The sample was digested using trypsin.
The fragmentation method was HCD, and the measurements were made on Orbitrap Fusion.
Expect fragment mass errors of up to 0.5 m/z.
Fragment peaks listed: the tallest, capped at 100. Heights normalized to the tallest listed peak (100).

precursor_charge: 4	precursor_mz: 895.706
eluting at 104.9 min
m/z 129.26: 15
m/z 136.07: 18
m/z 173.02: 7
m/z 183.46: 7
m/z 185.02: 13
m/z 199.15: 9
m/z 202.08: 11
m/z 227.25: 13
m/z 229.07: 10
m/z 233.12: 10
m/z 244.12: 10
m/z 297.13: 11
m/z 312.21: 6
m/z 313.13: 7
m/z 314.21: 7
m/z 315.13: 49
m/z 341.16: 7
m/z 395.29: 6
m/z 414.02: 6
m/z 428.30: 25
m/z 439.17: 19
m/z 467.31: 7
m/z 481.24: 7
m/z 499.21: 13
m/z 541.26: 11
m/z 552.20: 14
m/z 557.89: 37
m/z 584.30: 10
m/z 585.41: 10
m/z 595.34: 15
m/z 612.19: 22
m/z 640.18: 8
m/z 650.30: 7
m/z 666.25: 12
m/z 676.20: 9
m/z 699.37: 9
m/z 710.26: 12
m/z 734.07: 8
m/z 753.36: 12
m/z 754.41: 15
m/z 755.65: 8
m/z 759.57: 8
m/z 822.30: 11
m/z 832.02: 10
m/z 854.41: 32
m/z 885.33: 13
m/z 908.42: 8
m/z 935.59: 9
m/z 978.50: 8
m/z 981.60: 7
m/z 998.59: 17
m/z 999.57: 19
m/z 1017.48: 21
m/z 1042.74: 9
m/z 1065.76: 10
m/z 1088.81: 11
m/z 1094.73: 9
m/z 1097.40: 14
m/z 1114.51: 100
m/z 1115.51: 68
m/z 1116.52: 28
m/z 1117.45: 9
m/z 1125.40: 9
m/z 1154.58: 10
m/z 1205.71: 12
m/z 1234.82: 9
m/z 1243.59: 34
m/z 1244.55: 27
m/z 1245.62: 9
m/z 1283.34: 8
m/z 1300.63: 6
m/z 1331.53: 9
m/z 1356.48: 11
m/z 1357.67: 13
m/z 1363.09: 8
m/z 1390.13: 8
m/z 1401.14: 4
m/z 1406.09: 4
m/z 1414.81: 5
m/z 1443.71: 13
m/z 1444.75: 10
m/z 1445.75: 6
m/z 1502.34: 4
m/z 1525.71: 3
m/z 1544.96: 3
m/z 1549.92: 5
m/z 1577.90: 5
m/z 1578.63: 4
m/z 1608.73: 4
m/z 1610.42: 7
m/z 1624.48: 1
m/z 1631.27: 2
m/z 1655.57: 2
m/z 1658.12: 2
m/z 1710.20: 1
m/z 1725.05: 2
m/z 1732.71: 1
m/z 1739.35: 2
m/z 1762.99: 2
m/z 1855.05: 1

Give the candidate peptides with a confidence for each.
* NSLLLAPMPTASTAQILGNNESIEPYTSNIYTR [0.99]

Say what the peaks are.
136.07 (imm(Y)); 185.02 (b2-17); 202.08 (b2); 297.13 (b3-18); 315.13 (b3); 428.30 (b4); 439.17 (y3); 541.26 (b5); 552.20 (y4); 557.89 (y9^2); 584.30 (a6); 595.34 (b6-17); 666.25 (y5); 753.36 (y6); 854.41 (y7); 1017.48 (y8); 1042.74 (y18^2); 1097.40 (y9-17 or y19-18^2); 1114.51 (y9); 1115.51 (y9 isotope); 1243.59 (y10); 1244.55 (y10 isotope); 1443.71 (y12); 1444.75 (y12 isotope)

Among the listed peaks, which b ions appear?
b2, b3, b4 and b5.

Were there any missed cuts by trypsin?
None present.

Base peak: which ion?
The identity of the m/z 1114.51 peak is y9: the last 9 residues (PYTSNIYTR), charge 1+.

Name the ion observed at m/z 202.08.
m/z 202.08 is labelled b2, which refers to the first 2 residues (NS), charge 1+.